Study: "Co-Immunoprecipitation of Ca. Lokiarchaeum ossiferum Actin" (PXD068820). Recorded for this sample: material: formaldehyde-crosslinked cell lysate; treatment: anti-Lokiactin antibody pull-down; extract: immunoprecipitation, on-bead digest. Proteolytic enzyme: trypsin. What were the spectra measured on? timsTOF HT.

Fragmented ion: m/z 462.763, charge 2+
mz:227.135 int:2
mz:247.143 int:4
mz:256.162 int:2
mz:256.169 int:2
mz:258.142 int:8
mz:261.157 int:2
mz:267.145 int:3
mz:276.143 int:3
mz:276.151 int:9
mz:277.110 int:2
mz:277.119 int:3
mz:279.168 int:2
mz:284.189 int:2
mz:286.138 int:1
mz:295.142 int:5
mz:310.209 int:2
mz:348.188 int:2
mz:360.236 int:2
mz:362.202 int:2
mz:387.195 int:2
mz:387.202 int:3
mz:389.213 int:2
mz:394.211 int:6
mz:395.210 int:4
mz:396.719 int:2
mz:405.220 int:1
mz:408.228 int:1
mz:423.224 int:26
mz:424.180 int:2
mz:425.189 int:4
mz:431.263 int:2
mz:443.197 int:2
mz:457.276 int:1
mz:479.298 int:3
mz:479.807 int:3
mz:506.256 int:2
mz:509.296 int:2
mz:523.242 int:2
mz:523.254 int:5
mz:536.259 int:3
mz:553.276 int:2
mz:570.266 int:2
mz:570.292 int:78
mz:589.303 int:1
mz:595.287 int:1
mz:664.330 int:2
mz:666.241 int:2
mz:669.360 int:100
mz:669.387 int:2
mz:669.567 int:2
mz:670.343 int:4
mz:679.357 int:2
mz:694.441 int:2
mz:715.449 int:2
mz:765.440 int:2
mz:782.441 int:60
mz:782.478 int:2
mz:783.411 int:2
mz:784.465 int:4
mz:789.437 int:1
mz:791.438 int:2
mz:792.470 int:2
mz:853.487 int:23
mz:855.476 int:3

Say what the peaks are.
m/z 276.15: y2
m/z 423.22: y3
m/z 570.29: y4
m/z 669.36: y5
m/z 782.44: y6
m/z 853.49: y7
m/z 256.17: b3
m/z 258.14: y2-H2O
m/z 405.22: y3-H2O
m/z 553.28: y4-NH3
m/z 247.14: internal VF
m/z 277.12: internal FE
m/z 295.14: internal FF
m/z 394.21: internal VFF
m/z 431.26: internal AIVF
m/z 523.25: internal VFFE

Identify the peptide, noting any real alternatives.
AAIVFFEK (99%)

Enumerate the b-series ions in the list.
b3.

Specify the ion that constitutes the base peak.
Peak at m/z 669.360, assigned y5: the last 5 residues (VFFEK), charge 1+.